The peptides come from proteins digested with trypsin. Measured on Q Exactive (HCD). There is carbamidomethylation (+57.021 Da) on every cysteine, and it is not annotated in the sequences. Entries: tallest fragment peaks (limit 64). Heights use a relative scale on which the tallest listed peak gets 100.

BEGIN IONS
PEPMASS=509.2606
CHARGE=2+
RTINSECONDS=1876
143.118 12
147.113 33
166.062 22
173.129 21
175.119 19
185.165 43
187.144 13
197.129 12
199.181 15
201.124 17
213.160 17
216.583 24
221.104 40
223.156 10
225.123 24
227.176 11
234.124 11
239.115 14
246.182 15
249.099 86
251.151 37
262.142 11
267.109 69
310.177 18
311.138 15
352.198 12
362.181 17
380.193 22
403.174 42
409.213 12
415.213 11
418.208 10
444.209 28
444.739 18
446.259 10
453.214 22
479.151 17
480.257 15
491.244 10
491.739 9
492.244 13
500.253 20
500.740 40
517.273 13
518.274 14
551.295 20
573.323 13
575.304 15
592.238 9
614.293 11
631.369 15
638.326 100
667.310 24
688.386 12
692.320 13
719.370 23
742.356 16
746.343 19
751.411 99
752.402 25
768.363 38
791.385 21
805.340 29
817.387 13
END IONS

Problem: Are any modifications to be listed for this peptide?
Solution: No, none.

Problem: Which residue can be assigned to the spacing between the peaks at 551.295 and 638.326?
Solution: Observed difference: 87.031. Matching residue: serine (S). Residue mass: 87.032.

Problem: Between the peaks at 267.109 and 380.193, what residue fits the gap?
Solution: That is a gap of 113.084, so it matches leucine or isoleucine (L/I) (residue mass 113.084).

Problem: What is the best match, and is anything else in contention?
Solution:
1. EHLSAAFSR - 99%

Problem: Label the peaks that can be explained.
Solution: y1 +R (175.119) | y4 +AFS (480.257) | y5 +A (551.295) | y6 +S (638.326) | y7 +L (751.411) | y8^2 +H (444.739) | b2 +EH (267.109) | b3 +L (380.193) | b2-18 (249.099) | b3-18 (362.181) | a2 (239.115) | a3 (352.198) | precursor-18^2 (500.253)

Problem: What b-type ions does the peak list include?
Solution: b2 and b3.

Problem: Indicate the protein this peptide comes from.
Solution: GSPT1 protein (GSPT1, A7YWL9), residues 57 to 65.

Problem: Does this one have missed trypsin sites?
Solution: There are none.